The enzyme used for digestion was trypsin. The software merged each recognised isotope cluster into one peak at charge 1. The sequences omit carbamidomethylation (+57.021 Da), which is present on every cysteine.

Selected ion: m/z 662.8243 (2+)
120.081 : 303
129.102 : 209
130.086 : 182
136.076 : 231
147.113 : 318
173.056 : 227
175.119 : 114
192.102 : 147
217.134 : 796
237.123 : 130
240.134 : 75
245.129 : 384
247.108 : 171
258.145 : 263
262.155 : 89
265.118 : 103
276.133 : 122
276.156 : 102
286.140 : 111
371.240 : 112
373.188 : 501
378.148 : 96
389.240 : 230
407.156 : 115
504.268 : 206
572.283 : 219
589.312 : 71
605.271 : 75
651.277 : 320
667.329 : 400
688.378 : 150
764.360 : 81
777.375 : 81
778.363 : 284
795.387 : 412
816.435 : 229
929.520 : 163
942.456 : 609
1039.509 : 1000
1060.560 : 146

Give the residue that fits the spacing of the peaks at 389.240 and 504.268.
Peak-to-peak difference 115.028; matches aspartate (D), residue mass 115.027.

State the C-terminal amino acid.
Residue: lysine (K).

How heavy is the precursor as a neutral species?
1323.634 Da [(m/z − 1.00728) × 2].

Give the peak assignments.
mz,ion
147.113,y1
276.156,y2
389.240,y3
504.268,y4
667.329,y5
795.387,y6
942.456,y7
1039.509,y8
173.056,b2
286.140,b3
129.102,y1-H2O
130.086,y1-NH3
777.375,y6-H2O
778.363,y6-NH3
258.145,a3
217.134,internal PF-CO
245.129,internal PF
276.133,internal FQ
373.188,internal PFQ
407.156,internal QYD
651.277,internal PFQYD
764.360,internal PFQYDL
120.081,imm(F)
136.076,imm(Y)

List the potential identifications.
DGLPFQYDLEK (almost certain)

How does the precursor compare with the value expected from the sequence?
Theory gives m/z 662.8246; the error is then -0.5 ppm.

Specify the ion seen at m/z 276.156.
At m/z 276.156 the ion is y2, which denotes the last 2 residues (EK), charge 1+.

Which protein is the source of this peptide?
5'-3' exoribonuclease 1 (LOC118281725, A0A9R0F1X0, Spodoptera frugiperda), residues 266 to 276 (other genes whose proteins hold it: 1).